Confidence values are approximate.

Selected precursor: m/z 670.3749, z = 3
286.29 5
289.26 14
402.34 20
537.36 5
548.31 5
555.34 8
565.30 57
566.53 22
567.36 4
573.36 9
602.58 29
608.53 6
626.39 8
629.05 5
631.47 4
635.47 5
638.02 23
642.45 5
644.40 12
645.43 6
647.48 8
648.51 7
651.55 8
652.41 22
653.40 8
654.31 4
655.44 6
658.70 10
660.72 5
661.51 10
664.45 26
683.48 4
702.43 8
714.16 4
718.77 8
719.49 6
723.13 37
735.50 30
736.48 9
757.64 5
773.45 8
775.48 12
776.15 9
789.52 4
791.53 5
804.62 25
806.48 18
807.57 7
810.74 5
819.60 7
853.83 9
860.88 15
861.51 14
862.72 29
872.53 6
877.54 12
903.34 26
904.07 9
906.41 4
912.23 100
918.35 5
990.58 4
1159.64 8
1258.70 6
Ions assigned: 289.26 (y2 +NR); 402.34 (y3 +L); 565.30 (y4 +Y); 664.45 (y5 +V); 735.50 (y6 +A); 806.48 (y7 +A); 877.54 (y8 +A); 990.58 (y9 +L); 683.48 (y12²⁺ +FDL); 775.48 (y14²⁺ +LA); 862.72 (y16²⁺ +SS); 912.23 (y17²⁺ +V); 286.29 (b3 +SVV); 573.36 (b6 +SSL); 644.40 (b7 +A); 791.53 (b8 +F); 906.41 (b9 +D); 602.58 (b12²⁺ +LLA); 638.02 (b13²⁺ +A); 723.13 (b15²⁺ +AV); 804.62 (b16²⁺ +Y); 548.31 (y4-NH3); 647.48 (y5-NH3); 789.52 (y7-NH3); 555.34 (b6-H2O); 626.39 (b7-H2O); 773.45 (b8-H2O); 629.05 (b13-H2O²⁺); 645.43 (b7 13C); 736.48 (y6 13C); 807.57 (y7 13C)
Peptide call: SVVSSLAFDLLAAAVYLNR
Assignment confidence: high, 99%
Modifications: none | Molecular formula: C92H149N23O27 | Matched intensity: 66% | Bond coverage: 15 of 18 | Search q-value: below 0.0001 | Source protein: DUF1772 domain-containing protein (CGI_10027534, K1RNJ8) | Organism: Magallana gigas | Observed mass: 2008.103 Da | Order not shown by the fragments: S1-V2, N18-R19

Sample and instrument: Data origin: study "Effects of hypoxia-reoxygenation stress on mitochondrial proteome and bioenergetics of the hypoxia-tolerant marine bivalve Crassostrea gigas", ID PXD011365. Sample species: Magallana gigas. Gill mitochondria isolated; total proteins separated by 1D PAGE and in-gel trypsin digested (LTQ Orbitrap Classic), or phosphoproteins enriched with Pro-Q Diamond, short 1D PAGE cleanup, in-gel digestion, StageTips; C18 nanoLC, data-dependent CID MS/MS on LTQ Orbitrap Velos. Recorded for this sample: material: gill mitochondria; extract: phosphoprotein-enriched mitochondrial proteins. Digestion was done with trypsin. Fragment masses are of low resolution, good to about 0.5 m/z.